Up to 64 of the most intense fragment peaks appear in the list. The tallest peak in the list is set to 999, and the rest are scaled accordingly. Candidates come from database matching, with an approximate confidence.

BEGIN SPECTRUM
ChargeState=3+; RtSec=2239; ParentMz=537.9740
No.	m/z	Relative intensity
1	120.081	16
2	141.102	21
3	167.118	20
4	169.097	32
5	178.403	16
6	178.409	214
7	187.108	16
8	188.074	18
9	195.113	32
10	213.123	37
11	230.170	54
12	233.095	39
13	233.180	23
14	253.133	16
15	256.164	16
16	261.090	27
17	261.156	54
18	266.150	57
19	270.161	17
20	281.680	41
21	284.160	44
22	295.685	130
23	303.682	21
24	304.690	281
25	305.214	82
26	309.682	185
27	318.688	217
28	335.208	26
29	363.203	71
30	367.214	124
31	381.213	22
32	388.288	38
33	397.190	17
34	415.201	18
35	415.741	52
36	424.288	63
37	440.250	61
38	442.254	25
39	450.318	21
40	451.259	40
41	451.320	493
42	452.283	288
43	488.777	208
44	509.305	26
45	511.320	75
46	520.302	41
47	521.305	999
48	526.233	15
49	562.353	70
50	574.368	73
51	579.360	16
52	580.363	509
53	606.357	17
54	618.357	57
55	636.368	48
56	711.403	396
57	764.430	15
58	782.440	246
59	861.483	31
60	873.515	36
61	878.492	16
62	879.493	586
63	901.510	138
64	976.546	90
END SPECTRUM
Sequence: (tmtpro)-FSPPPAMEK(tmtpro)
Chance of being right: 99%
Lower-ranked matches: none
Mods: a TMTpro tag on the N-terminus and a TMTpro tag on K9; Chemical formula: C62[13C]14H120N12[15N]4O19S; Theoretical neutral mass: 1610.8987 Da; Precursor error: +0.9 ppm; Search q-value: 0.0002; From protein: Pseudouridine-5'-phosphatase (PUDP, Q08623); Taxon: Homo sapiens; Precursor neutral mass: 1610.900 Da
Fragment ions:
* 451.320 = y1
* 580.363 = y2
* 711.403 = y3
* 782.440 = y4
* 879.493 = y5
* 440.250 = y5++
* 976.546 = y6
* 488.777 = y6++
* 452.283 = b1
* 636.368 = b3
* 901.510 = b6
* 562.353 = y2-H2O
* 281.680 = y2-H2O++
* 764.430 = y4-H2O
* 861.483 = y5-H2O
* 521.305 = b2-H2O
* 618.357 = b3-H2O
* 424.288 = a1
* 511.320 = a2
* 873.515 = a6
* 141.102 = PA-CO internal
* 167.118 = PP-CO internal
* 169.097 = PA internal
* 195.113 = PP internal
* 233.095 = ME-CO internal
* 261.090 = ME internal
* 266.150 = PPA internal
* 363.203 = PPPA internal
* 397.190 = PPAM internal
* 526.233 = PPAME internal
* 120.081 = imm F
* 305.214 = whole tag

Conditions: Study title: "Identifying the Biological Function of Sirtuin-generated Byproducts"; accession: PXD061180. Source organism: Homo sapiens. Sample details: strain: HCT116; material: cell lysate; extract: soluble fraction after 48-58 °C heat gradient; multiplexed treatments: water control, O-acetyl-ADP-ribose, ADP-ribose, nicotinamide, NAD, AMP (1 mM each). Proteins were digested with trypsin. Mass spectrometer Orbitrap Fusion Lumos, fragmentation HCD.